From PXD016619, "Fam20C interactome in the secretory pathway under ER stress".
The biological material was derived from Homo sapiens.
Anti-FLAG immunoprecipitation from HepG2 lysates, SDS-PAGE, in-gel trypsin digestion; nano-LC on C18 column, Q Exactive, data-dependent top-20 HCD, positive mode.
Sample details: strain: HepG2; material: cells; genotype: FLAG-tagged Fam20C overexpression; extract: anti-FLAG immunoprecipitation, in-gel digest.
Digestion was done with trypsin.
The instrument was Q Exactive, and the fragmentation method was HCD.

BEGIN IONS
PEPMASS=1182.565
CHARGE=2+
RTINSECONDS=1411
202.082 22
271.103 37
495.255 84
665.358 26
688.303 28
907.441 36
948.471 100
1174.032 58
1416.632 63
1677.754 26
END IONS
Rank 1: NSSYVHGGLDSNGKPADAVYGQK
Probability correct: 90%
Chemical formula: C101H154N30O36
Theoretical neutral mass: 2363.1142 Da
Intensity explained: 95%
Protein: Ras GTPase-activating protein-binding protein 1 (G3BP1, Q13283)
Location: 37-59
Order taken from the database: N1-S2, S3-V5, G7-K14, P15-D17, A18-V19, Y20-K23
Fragment matches:
* 202.082 = b2
* 271.103 = b3-H2O
* 495.255 = y4
* 665.358 = y6
* 688.303 = b6
* 907.441 = y18++
* 948.471 = y9
* 1174.032 = precursor-NH3++
* 1416.632 = b14